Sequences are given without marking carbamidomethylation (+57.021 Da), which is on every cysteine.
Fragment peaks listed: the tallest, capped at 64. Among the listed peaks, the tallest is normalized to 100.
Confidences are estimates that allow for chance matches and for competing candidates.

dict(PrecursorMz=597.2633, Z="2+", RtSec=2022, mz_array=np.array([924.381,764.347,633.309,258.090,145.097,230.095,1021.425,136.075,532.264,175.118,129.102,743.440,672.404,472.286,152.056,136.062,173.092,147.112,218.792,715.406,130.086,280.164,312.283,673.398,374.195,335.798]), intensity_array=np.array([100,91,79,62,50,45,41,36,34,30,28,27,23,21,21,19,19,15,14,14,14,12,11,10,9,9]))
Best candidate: TAPCMTGNWR - firm
Chemical formula: C49H76N16O15S2
Calculated mass: 1192.5117 Da
Precursor mass error: +0.3 ppm
Explained intensity: 66%
Cleavages seen: 6 of 9
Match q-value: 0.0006
Protein match: K+ channel tetramerization domain-containing protein (PROFUN_01082, A0A2P6NC99)
Organism: Planoprotostelium fungivorum
Observed mass: 1192.512 Da
Stretches of unproven order: T1-A2, G7-W9
Peak labels:
| m/z | ion |
|---|---|
| 145.097 | a2 |
| 173.092 | b2 |
| 175.118 | y1 |
| 230.095 | int(PC-CO) |
| 258.090 | int(PC) |
| 532.264 | y4 |
| 633.309 | y5 |
| 764.347 | y6 |
| 924.381 | y7 |
| 1021.425 | y8 |

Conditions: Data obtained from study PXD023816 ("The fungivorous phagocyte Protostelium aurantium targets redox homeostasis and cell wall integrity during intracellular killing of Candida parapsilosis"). The study's record names Lodderomyces parapsilosis and Planoprotostelium fungivorum. Recorded for this sample: material: amoeba trophozoite cytoplasmic granules; medium: 2 mM phosphate buffer with Candida parapsilosis as food; extract: 2% acetic acid extract of membrane pellet, 10 kDa concentrated. Digested with trypsin. Data were collected on Q Exactive HF.